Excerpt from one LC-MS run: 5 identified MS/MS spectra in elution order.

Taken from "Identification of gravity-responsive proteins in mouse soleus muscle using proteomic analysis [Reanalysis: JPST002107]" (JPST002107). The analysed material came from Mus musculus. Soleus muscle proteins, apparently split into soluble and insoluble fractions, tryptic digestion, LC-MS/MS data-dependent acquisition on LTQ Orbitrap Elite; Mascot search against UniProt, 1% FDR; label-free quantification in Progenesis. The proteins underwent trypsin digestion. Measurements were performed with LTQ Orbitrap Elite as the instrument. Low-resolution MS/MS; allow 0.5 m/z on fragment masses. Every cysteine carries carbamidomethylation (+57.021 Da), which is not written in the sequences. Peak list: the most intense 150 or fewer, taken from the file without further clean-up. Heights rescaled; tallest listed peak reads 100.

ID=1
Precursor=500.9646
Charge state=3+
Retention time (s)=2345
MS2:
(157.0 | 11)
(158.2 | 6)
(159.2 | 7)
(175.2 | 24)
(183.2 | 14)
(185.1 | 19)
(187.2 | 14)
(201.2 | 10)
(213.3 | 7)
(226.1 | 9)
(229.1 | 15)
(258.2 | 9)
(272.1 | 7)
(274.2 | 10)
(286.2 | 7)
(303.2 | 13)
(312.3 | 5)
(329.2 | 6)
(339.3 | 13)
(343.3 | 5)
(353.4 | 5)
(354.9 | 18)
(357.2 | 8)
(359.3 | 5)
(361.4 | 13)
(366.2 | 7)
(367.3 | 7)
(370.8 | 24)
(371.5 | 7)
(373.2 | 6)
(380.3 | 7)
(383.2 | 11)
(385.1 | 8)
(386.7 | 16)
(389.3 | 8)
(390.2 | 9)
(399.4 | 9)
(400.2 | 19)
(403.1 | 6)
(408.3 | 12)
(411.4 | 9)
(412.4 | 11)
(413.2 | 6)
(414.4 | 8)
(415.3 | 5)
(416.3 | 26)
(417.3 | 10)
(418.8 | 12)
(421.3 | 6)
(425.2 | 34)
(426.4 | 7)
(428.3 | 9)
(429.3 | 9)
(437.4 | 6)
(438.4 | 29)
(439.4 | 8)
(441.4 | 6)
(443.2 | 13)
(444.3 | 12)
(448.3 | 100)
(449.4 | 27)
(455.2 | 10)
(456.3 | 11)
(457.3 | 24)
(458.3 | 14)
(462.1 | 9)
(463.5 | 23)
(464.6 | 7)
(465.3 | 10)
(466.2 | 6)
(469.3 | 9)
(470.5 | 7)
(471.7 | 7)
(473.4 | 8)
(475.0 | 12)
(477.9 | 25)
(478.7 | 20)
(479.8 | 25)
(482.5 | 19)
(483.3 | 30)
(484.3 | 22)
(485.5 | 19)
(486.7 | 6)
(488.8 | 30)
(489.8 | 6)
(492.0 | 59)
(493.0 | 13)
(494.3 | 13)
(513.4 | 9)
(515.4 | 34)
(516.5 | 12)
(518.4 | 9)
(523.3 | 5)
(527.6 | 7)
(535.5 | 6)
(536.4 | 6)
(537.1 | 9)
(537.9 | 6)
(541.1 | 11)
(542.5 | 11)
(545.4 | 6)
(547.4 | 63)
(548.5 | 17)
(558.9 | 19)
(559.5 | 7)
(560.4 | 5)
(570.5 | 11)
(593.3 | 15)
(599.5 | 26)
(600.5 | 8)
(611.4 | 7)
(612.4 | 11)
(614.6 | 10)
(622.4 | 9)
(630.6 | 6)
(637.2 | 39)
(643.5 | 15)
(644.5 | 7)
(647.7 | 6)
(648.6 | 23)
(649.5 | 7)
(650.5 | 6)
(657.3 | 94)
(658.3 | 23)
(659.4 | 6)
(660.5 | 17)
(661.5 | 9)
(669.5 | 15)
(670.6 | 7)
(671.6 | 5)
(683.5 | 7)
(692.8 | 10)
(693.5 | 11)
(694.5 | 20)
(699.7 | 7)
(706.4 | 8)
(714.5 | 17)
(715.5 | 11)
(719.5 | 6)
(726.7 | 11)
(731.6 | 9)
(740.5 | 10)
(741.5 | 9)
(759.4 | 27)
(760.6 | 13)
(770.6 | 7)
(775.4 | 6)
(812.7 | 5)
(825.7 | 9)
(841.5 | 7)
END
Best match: LDGVKEKALVSSVR (0.99)
Chemical formula: C65H117N19O21 | Theoretical neutral mass: 1499.8671 Da | Cleavages seen: 12 of 13 | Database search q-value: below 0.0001
Explained peaks: [(175.2, "y1"), (274.2, "y2"), (361.4, "y3"), (448.3, "y4"), (547.4, "y5"), (660.5, "y6"), (731.6, "y7"), (558.9, "y10++"), (637.2, "y12++"), (425.2, "y12+++"), (694.5, "y13++"), (229.1, "b2"), (286.2, "b3"), (513.4, "b5"), (770.6, "b7"), (477.9, "b9++"), (614.6, "b12++"), (449.4, "y4 13C"), (548.5, "y5 13C"), (661.5, "y6 13C")]

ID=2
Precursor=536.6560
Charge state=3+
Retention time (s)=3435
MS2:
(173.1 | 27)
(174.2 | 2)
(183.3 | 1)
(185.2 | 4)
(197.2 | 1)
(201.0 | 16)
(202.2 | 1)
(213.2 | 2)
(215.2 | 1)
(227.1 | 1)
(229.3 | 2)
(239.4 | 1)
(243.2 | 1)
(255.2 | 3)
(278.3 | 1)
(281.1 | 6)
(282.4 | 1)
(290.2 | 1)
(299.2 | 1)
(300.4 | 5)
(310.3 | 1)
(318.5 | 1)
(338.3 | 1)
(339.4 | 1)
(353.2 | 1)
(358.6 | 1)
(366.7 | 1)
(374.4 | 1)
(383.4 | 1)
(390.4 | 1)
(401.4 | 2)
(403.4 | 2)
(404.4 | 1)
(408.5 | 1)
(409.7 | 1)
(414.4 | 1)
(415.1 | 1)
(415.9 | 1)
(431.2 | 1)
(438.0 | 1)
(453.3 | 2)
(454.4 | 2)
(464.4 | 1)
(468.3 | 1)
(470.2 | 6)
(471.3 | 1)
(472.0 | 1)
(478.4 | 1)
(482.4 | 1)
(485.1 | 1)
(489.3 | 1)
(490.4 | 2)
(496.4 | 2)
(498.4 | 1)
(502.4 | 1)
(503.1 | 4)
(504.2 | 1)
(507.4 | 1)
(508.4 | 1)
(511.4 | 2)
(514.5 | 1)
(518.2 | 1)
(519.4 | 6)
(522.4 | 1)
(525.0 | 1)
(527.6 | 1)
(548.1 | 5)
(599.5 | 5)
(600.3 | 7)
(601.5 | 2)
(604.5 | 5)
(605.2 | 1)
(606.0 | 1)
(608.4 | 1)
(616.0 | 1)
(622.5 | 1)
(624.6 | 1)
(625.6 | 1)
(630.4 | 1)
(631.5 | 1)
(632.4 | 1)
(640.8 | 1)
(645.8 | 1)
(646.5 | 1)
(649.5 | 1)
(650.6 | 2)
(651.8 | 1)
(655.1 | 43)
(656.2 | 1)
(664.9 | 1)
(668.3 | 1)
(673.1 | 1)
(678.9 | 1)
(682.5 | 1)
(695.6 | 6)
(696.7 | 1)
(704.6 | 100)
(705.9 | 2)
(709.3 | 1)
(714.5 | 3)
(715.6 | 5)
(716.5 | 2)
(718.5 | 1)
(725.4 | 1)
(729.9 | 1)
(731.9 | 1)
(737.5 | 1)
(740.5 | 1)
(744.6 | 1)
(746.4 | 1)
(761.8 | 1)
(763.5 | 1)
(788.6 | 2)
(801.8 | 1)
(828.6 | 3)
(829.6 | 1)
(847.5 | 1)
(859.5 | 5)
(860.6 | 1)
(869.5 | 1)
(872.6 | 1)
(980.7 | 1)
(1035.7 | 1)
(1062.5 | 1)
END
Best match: SLVTLDGGKLIHVQK (0.99)
Chemical formula: C72H126N20O21 | Theoretical neutral mass: 1606.9406 Da | Cleavages seen: 6 of 14 | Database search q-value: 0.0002
Explained peaks: [(511.4, "y4"), (490.4, "y9++"), (548.1, "y10++"), (604.5, "y11++"), (655.1, "y12++"), (704.6, "y13++"), (470.2, "y13+++"), (201.0, "b2"), (300.4, "b3"), (401.4, "b4"), (695.6, "y13-H2O++"), (173.1, "a2")]

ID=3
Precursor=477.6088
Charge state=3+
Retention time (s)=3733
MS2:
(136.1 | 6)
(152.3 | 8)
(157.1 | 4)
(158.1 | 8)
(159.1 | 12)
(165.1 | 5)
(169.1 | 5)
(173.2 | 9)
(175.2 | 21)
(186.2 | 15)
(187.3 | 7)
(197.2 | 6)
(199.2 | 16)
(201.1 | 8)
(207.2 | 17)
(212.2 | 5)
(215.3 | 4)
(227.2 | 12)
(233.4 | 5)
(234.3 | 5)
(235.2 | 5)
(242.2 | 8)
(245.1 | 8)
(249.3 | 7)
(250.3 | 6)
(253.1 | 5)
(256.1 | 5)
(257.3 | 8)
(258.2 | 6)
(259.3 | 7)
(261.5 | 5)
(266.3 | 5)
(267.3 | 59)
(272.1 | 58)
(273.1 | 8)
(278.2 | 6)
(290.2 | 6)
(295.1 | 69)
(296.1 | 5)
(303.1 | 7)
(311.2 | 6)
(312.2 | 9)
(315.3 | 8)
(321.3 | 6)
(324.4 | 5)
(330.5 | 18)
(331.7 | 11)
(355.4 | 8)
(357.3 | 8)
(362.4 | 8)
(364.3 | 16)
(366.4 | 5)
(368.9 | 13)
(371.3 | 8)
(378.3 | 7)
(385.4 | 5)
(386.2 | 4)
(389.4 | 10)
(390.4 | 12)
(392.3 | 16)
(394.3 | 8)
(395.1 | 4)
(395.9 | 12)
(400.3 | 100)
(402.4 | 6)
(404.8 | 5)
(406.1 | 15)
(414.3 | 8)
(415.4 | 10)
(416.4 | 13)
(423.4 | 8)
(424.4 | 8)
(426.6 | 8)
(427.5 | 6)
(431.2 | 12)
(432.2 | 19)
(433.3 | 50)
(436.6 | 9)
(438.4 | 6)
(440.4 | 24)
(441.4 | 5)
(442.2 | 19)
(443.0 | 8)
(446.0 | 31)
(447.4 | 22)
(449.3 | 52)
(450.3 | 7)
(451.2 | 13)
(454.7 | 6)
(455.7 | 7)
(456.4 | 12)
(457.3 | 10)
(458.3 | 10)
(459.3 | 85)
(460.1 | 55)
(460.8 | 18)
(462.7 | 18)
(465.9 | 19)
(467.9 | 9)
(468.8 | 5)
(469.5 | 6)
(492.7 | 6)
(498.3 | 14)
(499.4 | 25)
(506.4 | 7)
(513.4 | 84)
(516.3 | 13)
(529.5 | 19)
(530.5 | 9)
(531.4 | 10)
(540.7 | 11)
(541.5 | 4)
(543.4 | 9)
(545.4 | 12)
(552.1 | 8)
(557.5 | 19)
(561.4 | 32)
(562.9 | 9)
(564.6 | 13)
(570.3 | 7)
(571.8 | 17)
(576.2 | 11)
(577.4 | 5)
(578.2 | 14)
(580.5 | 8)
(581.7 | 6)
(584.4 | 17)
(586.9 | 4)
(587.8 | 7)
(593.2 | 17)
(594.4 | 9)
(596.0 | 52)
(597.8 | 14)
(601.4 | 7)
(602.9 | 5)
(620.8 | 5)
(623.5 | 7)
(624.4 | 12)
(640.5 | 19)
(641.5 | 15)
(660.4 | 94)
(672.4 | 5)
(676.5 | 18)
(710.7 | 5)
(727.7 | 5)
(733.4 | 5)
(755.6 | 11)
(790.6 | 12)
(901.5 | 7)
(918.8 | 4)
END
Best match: GKLGALTNYLQPR (0.99)
Chemical formula: C64H107N19O18 | Theoretical neutral mass: 1429.8041 Da | Cleavages seen: 8 of 12 | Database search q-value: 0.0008
Explained peaks: [(175.2, "y1"), (272.1, "y2"), (400.3, "y3"), (513.4, "y4"), (676.5, "y5"), (790.6, "y6"), (395.9, "y6++"), (446.0, "y7++"), (186.2, "b2"), (755.6, "b8"), (516.3, "b10++"), (136.1, "Imm-Y")]

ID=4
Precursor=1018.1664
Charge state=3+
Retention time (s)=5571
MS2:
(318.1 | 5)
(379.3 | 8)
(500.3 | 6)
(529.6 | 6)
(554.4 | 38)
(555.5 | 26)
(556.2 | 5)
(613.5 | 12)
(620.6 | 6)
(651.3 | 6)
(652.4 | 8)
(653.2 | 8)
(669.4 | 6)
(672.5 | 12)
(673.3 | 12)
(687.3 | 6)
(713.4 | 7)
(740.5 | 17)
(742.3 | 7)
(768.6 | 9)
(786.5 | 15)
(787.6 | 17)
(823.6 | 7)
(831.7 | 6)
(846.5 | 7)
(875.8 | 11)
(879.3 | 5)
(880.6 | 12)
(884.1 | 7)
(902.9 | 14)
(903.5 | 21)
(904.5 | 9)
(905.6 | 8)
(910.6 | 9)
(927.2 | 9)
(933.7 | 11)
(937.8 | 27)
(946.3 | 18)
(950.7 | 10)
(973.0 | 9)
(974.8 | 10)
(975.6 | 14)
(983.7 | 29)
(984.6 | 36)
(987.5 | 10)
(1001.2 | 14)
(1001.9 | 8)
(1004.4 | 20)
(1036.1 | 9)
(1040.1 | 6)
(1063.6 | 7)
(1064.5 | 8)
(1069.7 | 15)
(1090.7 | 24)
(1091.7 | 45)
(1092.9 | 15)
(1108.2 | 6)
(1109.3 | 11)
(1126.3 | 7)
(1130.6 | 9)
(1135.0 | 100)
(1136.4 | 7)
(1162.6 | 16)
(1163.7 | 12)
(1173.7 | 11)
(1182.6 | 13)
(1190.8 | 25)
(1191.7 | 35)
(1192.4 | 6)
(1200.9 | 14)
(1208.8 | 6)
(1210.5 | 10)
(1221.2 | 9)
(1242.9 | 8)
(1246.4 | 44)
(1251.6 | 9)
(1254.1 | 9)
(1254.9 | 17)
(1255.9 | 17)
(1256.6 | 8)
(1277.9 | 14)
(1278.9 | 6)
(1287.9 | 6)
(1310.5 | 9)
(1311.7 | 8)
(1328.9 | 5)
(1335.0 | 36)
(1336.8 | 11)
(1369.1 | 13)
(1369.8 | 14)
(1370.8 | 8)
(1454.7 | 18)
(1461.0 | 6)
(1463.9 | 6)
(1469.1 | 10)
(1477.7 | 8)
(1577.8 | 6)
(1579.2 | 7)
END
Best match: TDVTQQLSTLFQDKLGDASTYADGVHNK (0.99)
Chemical formula: C131H206N36O48 | Theoretical neutral mass: 3051.4785 Da | Cleavages seen: 14 of 27 | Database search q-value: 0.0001
Explained peaks: [(554.4, "y5"), (669.4, "y6"), (740.5, "y7"), (903.5, "y8"), (1091.7, "y10"), (1162.6, "y11"), (983.7, "y18++"), (1040.1, "y19++"), (1090.7, "y20++"), (1190.8, "y22++"), (1254.9, "y23++"), (1369.1, "y25++"), (984.6, "y27+++"), (786.5, "b7"), (652.4, "y6-NH3"), (987.5, "y9-NH3"), (768.6, "b7-H2O"), (1069.7, "b10-H2O"), (946.3, "b17++ or y26+++"), (974.8, "y18-H2O++ or b9"), (904.5, "y8 13C"), (1092.9, "y10 13C"), (1163.7, "y11 13C")]

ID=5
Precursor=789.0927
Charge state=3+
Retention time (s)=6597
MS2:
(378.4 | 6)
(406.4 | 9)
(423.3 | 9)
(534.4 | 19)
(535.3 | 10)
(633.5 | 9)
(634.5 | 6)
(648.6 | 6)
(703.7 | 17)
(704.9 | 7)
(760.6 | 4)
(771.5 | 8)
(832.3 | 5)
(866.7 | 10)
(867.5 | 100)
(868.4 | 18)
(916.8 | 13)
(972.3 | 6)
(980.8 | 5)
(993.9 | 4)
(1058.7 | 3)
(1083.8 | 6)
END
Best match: (-17.03)-QFFQVPLNIPKDFFGETVKK (0.90)
Chemical formula: C115H169N25O29 | Theoretical neutral mass: 2364.2518 Da | Cleavages seen: 3 of 19 | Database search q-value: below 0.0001
Explained peaks: [(867.5, "y15++"), (916.8, "y16++"), (980.8, "y17++"), (406.4, "b3"), (534.4, "b4"), (633.5, "b5"), (378.4, "a3")]